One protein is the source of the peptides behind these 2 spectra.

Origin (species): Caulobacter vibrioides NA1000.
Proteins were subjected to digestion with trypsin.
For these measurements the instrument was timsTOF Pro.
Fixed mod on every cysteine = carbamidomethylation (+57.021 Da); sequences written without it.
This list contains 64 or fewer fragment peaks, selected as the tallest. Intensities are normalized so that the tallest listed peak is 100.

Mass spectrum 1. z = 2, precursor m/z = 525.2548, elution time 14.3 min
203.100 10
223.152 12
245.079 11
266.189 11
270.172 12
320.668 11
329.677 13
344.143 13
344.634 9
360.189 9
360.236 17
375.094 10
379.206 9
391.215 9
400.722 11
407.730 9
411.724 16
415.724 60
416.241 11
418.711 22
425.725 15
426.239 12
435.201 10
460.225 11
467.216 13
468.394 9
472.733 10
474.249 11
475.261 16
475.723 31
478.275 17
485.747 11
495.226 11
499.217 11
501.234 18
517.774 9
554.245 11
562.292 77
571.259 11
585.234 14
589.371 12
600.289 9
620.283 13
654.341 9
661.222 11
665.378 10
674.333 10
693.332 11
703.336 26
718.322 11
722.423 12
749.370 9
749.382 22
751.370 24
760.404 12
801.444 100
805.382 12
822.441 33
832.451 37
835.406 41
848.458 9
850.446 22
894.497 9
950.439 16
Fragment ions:
360.236,y3 +GRK
475.261,y4 +D
562.292,y5 +S
835.406,y7 +SW
950.439,y8 +D
475.723,y8²⁺
467.216,y8-NH3²⁺
Ranked matches:
1. VDSWSDGRK 0.99

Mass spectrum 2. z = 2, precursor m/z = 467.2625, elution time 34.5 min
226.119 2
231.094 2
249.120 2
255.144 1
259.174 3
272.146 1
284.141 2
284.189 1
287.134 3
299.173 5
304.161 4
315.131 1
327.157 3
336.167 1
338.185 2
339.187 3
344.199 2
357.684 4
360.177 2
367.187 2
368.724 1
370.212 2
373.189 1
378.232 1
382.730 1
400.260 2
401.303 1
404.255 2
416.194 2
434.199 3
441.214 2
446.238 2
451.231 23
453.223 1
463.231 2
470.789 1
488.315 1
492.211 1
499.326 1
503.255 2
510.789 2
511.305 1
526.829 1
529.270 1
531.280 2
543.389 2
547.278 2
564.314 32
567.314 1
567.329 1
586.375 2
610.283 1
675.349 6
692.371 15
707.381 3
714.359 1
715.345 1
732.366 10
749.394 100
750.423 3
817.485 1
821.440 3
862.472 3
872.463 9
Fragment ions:
304.161,y2 +ER
451.231,y3 +F
564.314,y4 +L
692.371,y5 +Q
749.394,y6 +G
862.472,y7 +L
370.212,b4
287.134,y2-NH3
434.199,y3-NH3
675.349,y5-NH3
732.366,y6-NH3
299.173,internal LGQ
446.238,internal GQLF
Ranked matches:
1. ALGQLFER 0.99

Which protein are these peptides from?
Penicillin-binding protein (CCNA_02190, A0A0H3CA22).

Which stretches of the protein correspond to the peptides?
ALGQLFER (217-224), VDSWSDGRK (677-685).

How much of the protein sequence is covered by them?
Of 712 residues, they cover 17 (2%).